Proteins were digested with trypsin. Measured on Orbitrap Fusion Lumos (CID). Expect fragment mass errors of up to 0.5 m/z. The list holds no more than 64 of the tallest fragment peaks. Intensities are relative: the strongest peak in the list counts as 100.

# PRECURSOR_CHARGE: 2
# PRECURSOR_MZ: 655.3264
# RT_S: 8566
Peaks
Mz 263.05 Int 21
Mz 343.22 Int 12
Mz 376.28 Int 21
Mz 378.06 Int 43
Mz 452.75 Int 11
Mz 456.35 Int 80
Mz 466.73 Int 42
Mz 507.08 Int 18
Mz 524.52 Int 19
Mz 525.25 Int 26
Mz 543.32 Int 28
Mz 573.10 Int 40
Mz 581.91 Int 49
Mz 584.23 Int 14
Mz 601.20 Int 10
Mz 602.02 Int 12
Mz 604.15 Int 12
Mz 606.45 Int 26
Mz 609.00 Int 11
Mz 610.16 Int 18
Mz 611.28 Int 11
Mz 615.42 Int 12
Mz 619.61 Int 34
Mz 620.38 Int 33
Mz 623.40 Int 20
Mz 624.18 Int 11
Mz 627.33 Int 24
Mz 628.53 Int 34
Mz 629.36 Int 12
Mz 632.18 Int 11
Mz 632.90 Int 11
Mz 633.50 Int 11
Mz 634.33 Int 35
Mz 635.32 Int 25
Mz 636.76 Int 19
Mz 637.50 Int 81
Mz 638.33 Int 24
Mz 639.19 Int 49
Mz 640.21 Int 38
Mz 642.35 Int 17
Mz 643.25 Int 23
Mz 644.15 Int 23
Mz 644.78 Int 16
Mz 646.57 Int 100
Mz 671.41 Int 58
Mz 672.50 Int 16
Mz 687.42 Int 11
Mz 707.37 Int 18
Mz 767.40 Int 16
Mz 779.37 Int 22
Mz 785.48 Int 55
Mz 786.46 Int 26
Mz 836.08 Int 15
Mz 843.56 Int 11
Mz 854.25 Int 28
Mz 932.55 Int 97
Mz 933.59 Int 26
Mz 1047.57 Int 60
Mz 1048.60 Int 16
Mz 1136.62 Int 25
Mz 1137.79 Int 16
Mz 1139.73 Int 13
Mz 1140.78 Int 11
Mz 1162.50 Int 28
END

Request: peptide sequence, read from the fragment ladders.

With m/z 655.3264 and charge 2+, the precursor has a neutral mass of 1308.638 Da.

y ions in order from the C-terminus, measured from water plus a proton (19.018):
y2 263.05: +244.03 = possibly D + E, or F + P, or L/I + M, or M(+15.99) + P (order not shown)
y3 378.06: +115.01 = D
y5 639.19: +261.13 = possibly C(+57.02) + T, or F + N, or M(+15.99) + N (order not shown)
y7 854.25: +215.06 = possibly N + T, or Q + S (order not shown)
Last y ion to whole peptide (MH+): 455.40 = possibly E + P, or L/I + L/I, after taking off the terminal +229.16 (order not shown)

b fragments, read from the N-terminus, starting with one proton (1.007):
b1 343.22: +342.21 = L/I with the terminal +229.16
b2 456.35: +113.13 = L/I
b3 543.32: +86.97 = S
b4 671.41: +128.09 = Q
b5 785.48: +114.07 = N
b6 932.55: +147.07 = F
b7 1047.57: +115.02 = D
b8 1162.50: +114.93 = D
Subtracting water and the last b ion from MH+: 129.13 = E

Peptide match (+229.16)-LLSQNFDDE; calc. mass 1308.640 Da. The steps do not tell L from I, so the letters chosen there are not shown by the ladders.

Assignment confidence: near certain
Fragment annotation: y2 (263.05), b1 (343.22), y3 (378.06), b2 (456.35), y4 or b3-H2O (525.25), b3 (543.32), y5 (639.19), parent-H2O²⁺ (646.57), b4 (671.41), b4+i (672.50), b5-H2O or y6 (767.40), b5 (785.48), b5+i (786.46), y7 (854.25), b6 (932.55), b6+i (933.59), b7 (1047.57), b7+i (1048.60), b8 (1162.50)